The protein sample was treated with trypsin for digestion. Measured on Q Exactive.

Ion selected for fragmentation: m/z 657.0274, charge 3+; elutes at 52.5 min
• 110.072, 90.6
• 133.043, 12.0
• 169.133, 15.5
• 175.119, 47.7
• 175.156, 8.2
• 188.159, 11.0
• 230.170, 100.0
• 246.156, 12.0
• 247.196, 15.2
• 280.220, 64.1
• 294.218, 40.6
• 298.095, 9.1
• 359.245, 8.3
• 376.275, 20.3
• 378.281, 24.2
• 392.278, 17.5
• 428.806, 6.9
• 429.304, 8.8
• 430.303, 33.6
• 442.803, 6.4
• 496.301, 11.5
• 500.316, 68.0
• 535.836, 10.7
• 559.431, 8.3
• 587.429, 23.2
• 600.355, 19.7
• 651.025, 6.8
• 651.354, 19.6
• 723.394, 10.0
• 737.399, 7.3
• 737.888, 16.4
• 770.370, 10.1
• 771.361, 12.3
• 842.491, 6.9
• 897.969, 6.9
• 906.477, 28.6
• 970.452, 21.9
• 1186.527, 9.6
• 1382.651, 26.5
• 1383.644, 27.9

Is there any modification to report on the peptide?
Yes, it is modified: a TMT 6/10/11-plex tag on the N-terminus, a TMT 6/10/11-plex tag on K1 and carbamidomethylation on C9.

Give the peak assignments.
y1+ (175.12) | y2+ (246.16) | y3+ (359.25) | y4+ (496.30) | y6+ (770.37) | y8+ (970.45) | y10+ (1186.53) | y12+ (1382.65) | b1+ (587.43) | b1++ (294.22) | b3++ (392.28) | b4++ (442.80) | b5++ (500.32) | b6++ (535.84) | b7++ (600.36) | b9++ (737.40) | a1+ (559.43) | parent-H2O+++ (651.03) | parent-NH3+++ (651.35) | internal-C(+57.02)H (298.10) | immonium H (110.07) | immonium C(cam) (133.04) | intact tag (230.17) | y12+ iso1 (1383.64)

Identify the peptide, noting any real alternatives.
(+229.16)-K(+229.16)PVTDAENC(+57.02)HLAR
Est. probability: 0.99
Not ruled out: none close

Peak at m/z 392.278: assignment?
The m/z 392.278 peak is b3++, meaning the first 3 residues (KPV), charge 2+.

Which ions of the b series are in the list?
b1, b3, b4, b5, b6, b7 and b9.

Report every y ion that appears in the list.
y1, y2, y3, y4, y6, y8, y10 and y12.